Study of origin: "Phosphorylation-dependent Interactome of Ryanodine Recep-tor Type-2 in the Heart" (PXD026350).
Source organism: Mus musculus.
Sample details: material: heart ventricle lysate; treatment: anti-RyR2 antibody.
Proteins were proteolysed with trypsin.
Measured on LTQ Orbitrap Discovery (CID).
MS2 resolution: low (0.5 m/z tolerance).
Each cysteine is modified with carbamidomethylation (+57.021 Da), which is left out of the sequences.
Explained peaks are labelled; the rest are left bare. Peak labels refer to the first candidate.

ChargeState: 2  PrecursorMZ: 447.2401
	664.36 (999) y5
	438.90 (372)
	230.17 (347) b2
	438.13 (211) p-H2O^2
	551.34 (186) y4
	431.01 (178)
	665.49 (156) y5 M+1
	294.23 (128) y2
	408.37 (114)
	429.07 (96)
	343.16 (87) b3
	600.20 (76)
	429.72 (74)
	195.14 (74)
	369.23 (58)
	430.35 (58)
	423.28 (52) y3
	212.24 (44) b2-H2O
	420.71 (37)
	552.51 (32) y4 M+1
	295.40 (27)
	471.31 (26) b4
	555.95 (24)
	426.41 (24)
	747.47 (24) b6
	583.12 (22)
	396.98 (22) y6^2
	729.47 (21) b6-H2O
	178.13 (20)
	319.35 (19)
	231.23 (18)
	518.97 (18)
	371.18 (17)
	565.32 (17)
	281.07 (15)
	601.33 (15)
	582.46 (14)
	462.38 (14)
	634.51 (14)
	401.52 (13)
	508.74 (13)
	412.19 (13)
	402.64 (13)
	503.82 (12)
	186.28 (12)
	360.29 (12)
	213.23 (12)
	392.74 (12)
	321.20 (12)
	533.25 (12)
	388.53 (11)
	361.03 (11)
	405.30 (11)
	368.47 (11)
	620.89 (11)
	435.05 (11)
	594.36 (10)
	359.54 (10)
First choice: TQIQEFK, 0.99
Modified residues: none; Chemical formula: C40H64N10O13; Monoisotopic mass: 892.4654 Da; Precursor error: +0.2 ppm; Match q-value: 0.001; Cleavage: one end was not made by the enzyme